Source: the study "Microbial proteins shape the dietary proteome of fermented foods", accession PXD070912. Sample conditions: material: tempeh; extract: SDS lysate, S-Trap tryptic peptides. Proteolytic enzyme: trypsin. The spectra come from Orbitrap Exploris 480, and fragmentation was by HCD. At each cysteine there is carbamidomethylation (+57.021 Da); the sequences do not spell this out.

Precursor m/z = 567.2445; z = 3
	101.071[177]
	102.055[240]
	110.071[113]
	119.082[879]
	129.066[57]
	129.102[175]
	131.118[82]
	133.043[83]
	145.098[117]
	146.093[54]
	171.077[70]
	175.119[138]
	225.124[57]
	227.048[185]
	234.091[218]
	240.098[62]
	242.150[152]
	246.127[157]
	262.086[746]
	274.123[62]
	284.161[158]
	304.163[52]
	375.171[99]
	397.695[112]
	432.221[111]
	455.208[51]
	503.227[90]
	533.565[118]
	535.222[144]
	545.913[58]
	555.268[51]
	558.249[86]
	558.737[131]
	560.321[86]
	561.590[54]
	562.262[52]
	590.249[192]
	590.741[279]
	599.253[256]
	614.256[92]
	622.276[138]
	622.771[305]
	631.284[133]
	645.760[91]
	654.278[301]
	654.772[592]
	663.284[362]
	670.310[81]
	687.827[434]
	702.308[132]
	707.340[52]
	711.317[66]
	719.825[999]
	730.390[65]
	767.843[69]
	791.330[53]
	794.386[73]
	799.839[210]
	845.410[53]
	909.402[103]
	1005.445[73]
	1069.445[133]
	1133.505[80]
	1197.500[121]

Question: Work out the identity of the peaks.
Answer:
y1	175.119
y2	304.163
y3	432.221
y4	560.321
y6	794.386
y6^2+	397.695
y7	909.402
y7^2+	455.208
y8	1069.445
y8^2+	535.222
y9	1197.500
y9^2+	599.253
y10^2+	663.284
y11^2+	719.825
y12^2+	799.839
y12^3+	533.565
b2	262.086
b3	375.171
b4	503.227
b5	631.284
b6	791.330
y6-64	730.390
y7-64	845.410
y8-64	1005.445
y9-64	1133.505
y9-18^2+	590.249
y9-17^2+	590.741
y10-18^2+	654.278
y10-17^2+	654.772
y11-64^2+	687.827
y11-17^2+	711.317
y12-64^2+	767.843
b5-17	614.256
a2	234.091
precursor-64^3+	545.913
int. LQ	242.150
int. CL-28	246.127
int. CL	274.123
imm Q	101.071
imm E	102.055
imm C(cam)	133.043

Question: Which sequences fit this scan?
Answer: TCLQQCDSM[Oxidation]KQER
Chance of being right: 0.99
Other candidates: -